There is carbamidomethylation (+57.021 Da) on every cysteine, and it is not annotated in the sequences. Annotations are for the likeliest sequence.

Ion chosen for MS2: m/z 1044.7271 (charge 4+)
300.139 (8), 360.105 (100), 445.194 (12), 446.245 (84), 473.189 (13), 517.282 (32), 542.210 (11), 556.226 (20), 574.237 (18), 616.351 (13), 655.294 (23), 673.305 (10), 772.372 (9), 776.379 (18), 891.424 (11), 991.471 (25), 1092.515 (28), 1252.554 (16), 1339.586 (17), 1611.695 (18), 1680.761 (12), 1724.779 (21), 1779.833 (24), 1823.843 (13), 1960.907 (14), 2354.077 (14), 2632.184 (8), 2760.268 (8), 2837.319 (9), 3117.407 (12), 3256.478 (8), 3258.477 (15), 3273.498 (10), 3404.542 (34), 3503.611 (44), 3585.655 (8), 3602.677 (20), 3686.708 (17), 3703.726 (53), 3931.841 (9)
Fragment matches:
  446.245 y(4)
  517.282 y(5)
  616.351 y(6)
  776.379 y(7)
  991.471 y(9)
  1092.515 y(10)
  1252.554 y(11)
  1339.586 y(12)
  1611.695 y(15)
  1724.779 y(16)
  1823.843 y(17)
  1960.907 y(18)
  2354.077 y(22)
  2632.184 y(24)
  2760.268 y(25)
  3117.407 y(28)
  3273.498 y(30)
  3404.542 y(31)
  3503.611 y(32)
  3602.677 y(33)
  3703.726 y(34)
  3931.841 y(36)
  360.105 b(3)
  473.189 b(4)
  574.237 b(5)
  673.305 b(6)
  772.372 b(7)
  2837.319 b(26)
  3256.478 y(30)-NH3
  3585.655 y(33)-NH3
  3686.708 y(34)-NH3
  556.226 b(5)-H2O
  655.294 b(6)-H2O
  445.194 a(4)
  300.139 APM internal
Possible peptides: {"DEDITVVMGVNQDKYDAANHHVISNASCTTNCVAPMAK": "99%"}
Elemental formula: C172H275N51O62S4 | Calculated mass: 4174.8816 Da | Intensity explained: 91% | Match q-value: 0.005 | Taxon: Streptomyces rimosus | Measured neutral mass: 4174.879 Da

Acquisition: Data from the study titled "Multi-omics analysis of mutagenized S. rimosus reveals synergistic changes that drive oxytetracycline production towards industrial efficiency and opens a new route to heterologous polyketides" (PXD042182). The material is from Streptomyces rimosus subsp. rimosus. Recorded for this sample: material: cells. Proteins were subjected to digestion with trypsin. Run on Q Exactive HF. Note that fragments of known charge are reported as if singly charged.